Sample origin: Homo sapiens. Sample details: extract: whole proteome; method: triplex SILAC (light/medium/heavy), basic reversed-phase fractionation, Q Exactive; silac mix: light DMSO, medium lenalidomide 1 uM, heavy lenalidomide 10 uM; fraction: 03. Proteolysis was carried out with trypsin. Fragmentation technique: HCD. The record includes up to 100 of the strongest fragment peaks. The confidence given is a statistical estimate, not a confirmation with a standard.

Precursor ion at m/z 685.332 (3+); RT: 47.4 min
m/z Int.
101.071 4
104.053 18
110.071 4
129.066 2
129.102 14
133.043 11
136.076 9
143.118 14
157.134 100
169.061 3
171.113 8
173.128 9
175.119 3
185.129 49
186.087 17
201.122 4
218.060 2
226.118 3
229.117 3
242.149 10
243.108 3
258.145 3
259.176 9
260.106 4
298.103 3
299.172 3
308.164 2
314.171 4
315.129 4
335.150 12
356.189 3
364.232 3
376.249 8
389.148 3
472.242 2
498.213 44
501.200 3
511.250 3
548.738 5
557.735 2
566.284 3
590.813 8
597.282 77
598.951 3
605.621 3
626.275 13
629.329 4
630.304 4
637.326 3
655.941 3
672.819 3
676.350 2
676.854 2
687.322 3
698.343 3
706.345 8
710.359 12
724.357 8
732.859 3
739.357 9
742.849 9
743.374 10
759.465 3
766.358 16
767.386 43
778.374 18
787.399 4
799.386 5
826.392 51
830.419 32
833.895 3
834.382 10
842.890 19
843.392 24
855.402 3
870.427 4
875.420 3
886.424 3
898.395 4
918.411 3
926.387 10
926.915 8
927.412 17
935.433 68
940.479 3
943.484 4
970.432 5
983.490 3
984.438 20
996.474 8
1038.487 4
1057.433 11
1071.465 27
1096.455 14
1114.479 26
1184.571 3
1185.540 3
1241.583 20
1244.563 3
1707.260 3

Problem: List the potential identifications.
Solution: ALGQEADKGLSGC[Carbamidomethyl]GIVYC[Carbamidomethyl]R [99%]

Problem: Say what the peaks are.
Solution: {"y1": 175.119, "y2": 335.150, "y3": 498.213, "y4": 597.282, "y5": 710.359, "y6": 767.386, "y7": 927.412, "y8": 984.438, "y9": 1071.465, "y10": 1184.571, "y11": 1241.583, "y13++": 742.849, "y14++": 778.374, "y15++": 842.890, "y17++": 935.433, "b2": 185.129, "b3": 242.149, "b9": 870.427, "b14++": 672.819, "y15-H2O++": 833.895, "y15-NH3++": 834.382, "y16-NH3++": 898.395, "y17-NH3++": 926.915, "a2": 157.134, "int LG-CO": 143.118, "int LG": 171.113, "int LS-CO": 173.128, "int GQ": 186.087, "int LS": 201.122, "int GC[Carbamidomethyl]": 218.060, "int GLS": 258.145, "int LGQ": 299.172, "int GQE": 315.129, "Q immonium": 101.071, "C(cam) immonium": 133.043, "Y immonium": 136.076, "y15++ iso1": 843.392}

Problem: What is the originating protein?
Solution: ATP-dependent DNA helicase Q5 (RECQL5, O94762), residues 249 to 267.

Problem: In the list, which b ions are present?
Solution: b2, b3, b9 and b14.